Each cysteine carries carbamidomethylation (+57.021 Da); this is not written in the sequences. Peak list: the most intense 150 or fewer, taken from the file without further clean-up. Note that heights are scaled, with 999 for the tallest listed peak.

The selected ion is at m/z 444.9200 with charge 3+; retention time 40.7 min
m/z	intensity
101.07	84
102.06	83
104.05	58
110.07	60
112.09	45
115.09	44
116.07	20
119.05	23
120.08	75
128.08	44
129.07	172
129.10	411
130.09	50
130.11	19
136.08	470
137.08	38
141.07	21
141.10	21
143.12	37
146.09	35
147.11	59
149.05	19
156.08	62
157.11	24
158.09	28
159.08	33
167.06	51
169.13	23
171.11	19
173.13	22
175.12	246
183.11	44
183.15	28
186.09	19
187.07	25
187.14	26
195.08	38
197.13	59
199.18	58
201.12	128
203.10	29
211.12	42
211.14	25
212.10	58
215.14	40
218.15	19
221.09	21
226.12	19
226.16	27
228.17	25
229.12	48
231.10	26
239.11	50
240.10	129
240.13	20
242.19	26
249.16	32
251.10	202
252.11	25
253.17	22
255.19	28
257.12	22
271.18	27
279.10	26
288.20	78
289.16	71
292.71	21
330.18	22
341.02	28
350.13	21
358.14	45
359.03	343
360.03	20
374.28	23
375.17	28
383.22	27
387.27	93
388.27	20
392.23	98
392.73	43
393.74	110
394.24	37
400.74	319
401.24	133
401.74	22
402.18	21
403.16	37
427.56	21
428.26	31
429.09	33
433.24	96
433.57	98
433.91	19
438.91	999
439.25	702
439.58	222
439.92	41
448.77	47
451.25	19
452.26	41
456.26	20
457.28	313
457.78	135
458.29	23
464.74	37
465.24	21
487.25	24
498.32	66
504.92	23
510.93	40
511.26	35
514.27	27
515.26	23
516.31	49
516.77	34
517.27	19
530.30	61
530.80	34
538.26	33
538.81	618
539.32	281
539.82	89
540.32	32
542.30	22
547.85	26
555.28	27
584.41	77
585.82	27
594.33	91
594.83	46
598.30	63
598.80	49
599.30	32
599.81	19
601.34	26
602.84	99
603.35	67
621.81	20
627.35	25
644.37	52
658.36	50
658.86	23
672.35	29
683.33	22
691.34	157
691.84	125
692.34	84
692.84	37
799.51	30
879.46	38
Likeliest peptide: QQYLRQEVLR (very strong)
Molecular formula: C58H97N19O17; Monoisotopic mass: 1331.7310 Da; Mass error: +5.4 ppm; Share of listed intensity explained: 57%; Backbone bonds with an ion: 9 of 9; From protein: Synaptosomal-associated protein 29 (SNAP29, O95721); Residues: 42-51; Measured neutral mass: 1331.738 Da; Order taken from the database: none
Explained peaks:
y(1)	175.12
y(2)	288.20
y(3)	387.27
y(4)	516.31
y(5)	644.37
y(6)²⁺	400.74
y(7)²⁺	457.28
y(8)²⁺	538.81
y(9)²⁺	602.84
b(2)	257.12
y(1)-H2O	157.11
y(1)-NH3	158.09
y(2)-NH3	271.18
y(5)-NH3	627.35
y(6)-NH3²⁺	392.23
y(7)-NH3²⁺	448.77
y(8)-NH3²⁺	530.30
y(9)-NH3²⁺	594.33
b(2)-H2O	239.11
b(2)-NH3	240.10
b(3)-H2O	402.18
b(3)-NH3	403.16
b(4)-H2O	515.26
b(5)-NH3	672.35
b(7)-H2O²⁺	464.74
b(8)-H2O²⁺	514.27
a(1)	101.07
precursor-H2O³⁺	438.91
internal-EV-CO	201.12
internal-EV	229.12
imm. E	102.06
imm. R-NH3	112.09
imm. Y	136.08
imm. Y 13C	137.08
y(3) 13C	388.27
y(6)-NH3²⁺ 13C	392.73
y(6)²⁺ 13C	401.24
y(6)²⁺ 13C2	401.74
precursor-H2O³⁺ 13C	439.25
precursor-H2O³⁺ 13C2	439.58
precursor-H2O³⁺ 13C3	439.92
y(7)²⁺ 13C	457.78
y(7)²⁺ 13C2	458.29
b(7)-H2O²⁺ 13C	465.24
y(8)-NH3²⁺ 13C	530.80
y(8)²⁺ 13C	539.32
y(8)²⁺ 13C2	539.82
y(8)²⁺ 13C3	540.32
y(9)-NH3²⁺ 13C	594.83
y(9)²⁺ 13C	603.35

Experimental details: The origin of the sample is Homo sapiens. K562 nuclei, UV-crosslinked (0.4 J/cm2) or not; serial poly(A) capture, RNase digestion; trypsin; direct injection or SAX pH fractions (or SCX for nuclear/cytoplasmic proteomes); nanoLC C18 180 min, Q Exactive Plus, DDA top12. Sample details: strain: K562; material: cytoplasmic fraction; extract: total protein; method: nanoLC-MS/MS Q Exactive Plus, data-dependent. Digestion protease: trypsin. The fragments were produced by HCD.